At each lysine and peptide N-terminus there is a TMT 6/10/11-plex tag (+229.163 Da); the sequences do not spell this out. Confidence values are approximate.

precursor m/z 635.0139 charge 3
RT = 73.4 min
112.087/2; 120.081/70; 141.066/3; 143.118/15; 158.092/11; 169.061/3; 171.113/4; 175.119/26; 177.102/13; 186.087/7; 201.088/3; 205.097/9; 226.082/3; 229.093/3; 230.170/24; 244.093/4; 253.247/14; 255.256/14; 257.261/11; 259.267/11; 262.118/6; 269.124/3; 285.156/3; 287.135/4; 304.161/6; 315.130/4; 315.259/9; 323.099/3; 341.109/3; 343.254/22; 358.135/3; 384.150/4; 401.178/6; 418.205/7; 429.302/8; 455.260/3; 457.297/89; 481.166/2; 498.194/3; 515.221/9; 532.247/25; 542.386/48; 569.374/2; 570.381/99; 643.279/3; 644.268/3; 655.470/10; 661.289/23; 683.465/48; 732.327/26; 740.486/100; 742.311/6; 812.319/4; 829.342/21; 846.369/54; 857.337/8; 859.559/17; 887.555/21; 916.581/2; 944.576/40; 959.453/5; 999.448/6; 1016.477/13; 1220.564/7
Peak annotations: y1 +R = 175.12; y2 +E = 304.16; y3 +N = 418.21; y4 +N = 532.25; y5 +E = 661.29; y6 +A = 732.33; y7 +N = 846.37; y8 +I = 959.45; y9 +G = 1016.48; y11 +GF = 1220.56; b1 +L = 343.25; b2 +N = 457.30; b3 +L = 570.38; b4 +L = 683.47; b5 +G = 740.49; b6 +F = 887.56; b7 +G = 944.58; y1-NH3 = 158.09; y2-NH3 = 287.14; y3-NH3 = 401.18; y4-NH3 = 515.22; y5-H2O = 643.28; y5-NH3 = 644.27; y7-NH3 = 829.34; y9-NH3 = 999.45; a1 = 315.26; a2 = 429.30; a3 = 542.39; a4 = 655.47; a6 = 859.56; a7 = 916.58; internal-LG-CO = 143.12; internal-LG = 171.11; internal-GF-CO = 177.10; internal-NA = 186.09; internal-AE = 201.09; internal-GF = 205.10; internal-EN-H2O = 226.08; internal-NN = 229.09; internal-EN = 244.09; internal-GFG = 262.12; internal-GIN = 285.16; internal-NAE = 315.13; internal-ENN = 358.14; Imm-R-NH3 = 112.09; Imm-F = 120.08; cleaved tag = 230.17
Putative peptide: LNLLGFGINAENNER 50% or LNLIGFGINAENNER 50%
Leucine and isoleucine cannot be told apart here.

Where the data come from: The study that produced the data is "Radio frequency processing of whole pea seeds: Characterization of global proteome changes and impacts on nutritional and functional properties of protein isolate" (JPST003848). The sample was prepared from Lathyrus oleraceus subsp. oleraceus. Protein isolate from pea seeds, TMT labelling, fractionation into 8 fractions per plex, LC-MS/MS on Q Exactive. Protein digestion was performed with trypsin. Mass spectrometer: Q Exactive.